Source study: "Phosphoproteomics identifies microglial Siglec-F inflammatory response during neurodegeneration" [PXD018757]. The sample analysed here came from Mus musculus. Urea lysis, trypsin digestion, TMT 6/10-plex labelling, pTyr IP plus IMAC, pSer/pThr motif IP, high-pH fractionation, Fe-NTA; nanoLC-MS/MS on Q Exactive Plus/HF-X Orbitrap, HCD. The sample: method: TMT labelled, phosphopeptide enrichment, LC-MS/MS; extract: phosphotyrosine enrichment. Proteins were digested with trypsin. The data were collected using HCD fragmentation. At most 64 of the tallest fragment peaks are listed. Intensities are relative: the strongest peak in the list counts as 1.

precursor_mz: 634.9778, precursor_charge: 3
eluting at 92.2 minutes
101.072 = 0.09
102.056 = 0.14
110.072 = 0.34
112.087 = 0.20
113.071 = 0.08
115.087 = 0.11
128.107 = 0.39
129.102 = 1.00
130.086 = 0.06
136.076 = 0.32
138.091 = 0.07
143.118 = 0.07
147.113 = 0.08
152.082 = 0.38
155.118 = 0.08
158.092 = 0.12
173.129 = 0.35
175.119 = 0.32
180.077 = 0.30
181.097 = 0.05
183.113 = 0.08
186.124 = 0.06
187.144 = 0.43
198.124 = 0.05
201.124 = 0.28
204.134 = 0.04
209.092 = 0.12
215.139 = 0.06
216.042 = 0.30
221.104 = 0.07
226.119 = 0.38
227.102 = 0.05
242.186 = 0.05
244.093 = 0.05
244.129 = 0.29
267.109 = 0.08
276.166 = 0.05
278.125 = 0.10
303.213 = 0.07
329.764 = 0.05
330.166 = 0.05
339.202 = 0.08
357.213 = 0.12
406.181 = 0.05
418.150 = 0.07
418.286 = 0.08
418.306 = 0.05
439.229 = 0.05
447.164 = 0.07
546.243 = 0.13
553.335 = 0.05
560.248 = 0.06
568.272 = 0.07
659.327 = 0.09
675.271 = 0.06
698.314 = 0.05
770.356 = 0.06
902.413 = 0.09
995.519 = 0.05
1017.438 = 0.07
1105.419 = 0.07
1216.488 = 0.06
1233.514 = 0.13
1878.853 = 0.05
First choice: VTIDKLSEDNELY[Phospho]RK (confident, 99%)
Modifications: phosphorylation on Y13
Formula: C79H132N21O31P
Error: -1.1 ppm
Bond coverage: 8 of 14
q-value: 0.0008
From protein: Brain-enriched guanylate kinase-associated protein (Begain, Q68EF6)
Observed mass: 1901.912 Da
Stretches of unproven order: V1-T2, I3-L6, S7-E8, N10-E11
Ion assignments:
101.072 = 0.09 ?
102.056 = 0.14 Imm-E
110.072 = 0.34 ?
112.087 = 0.20 Imm-R-NH3
113.071 = 0.08 ?
115.087 = 0.11 ?
128.107 = 0.39 ?
129.102 = 1.00 y1-H2O
130.086 = 0.06 y1-NH3
136.076 = 0.32 Imm-Y
138.091 = 0.07 ?
143.118 = 0.07 ?
147.113 = 0.08 y1
152.082 = 0.38 ?
155.118 = 0.08 ?
158.092 = 0.12 ?
173.129 = 0.35 a2
175.119 = 0.32 ?
180.077 = 0.30 ?
181.097 = 0.05 ?
183.113 = 0.08 b2-H2O
186.124 = 0.06 ?
187.144 = 0.43 ?
198.124 = 0.05 ?
201.124 = 0.28 b2
204.134 = 0.04 ?
209.092 = 0.12 ?
215.139 = 0.06 ?
216.042 = 0.30 Imm-Y(ph)
221.104 = 0.07 ?
226.119 = 0.38 ?
227.102 = 0.05 ?
242.186 = 0.05 ?
244.093 = 0.05 ?
244.129 = 0.29 ?
267.109 = 0.08 ?
276.166 = 0.05 ?
278.125 = 0.10 ?
303.213 = 0.07 y2
329.764 = 0.05 ?
330.166 = 0.05 y4^2
339.202 = 0.08 ?
357.213 = 0.12 int IDK
406.181 = 0.05 ?
418.150 = 0.07 ?
418.286 = 0.08 ?
418.306 = 0.05 ?
439.229 = 0.05 ?
447.164 = 0.07 ?
546.243 = 0.13 y3
553.335 = 0.05 ?
560.248 = 0.06 ?
568.272 = 0.07 y13^3
659.327 = 0.09 y4
675.271 = 0.06 ?
698.314 = 0.05 ?
770.356 = 0.06 y5-H2O
902.413 = 0.09 y6
995.519 = 0.05 ?
1017.438 = 0.07 y7
1105.419 = 0.07 ?
1216.488 = 0.06 y9-NH3
1233.514 = 0.13 y9
1878.853 = 0.05 ?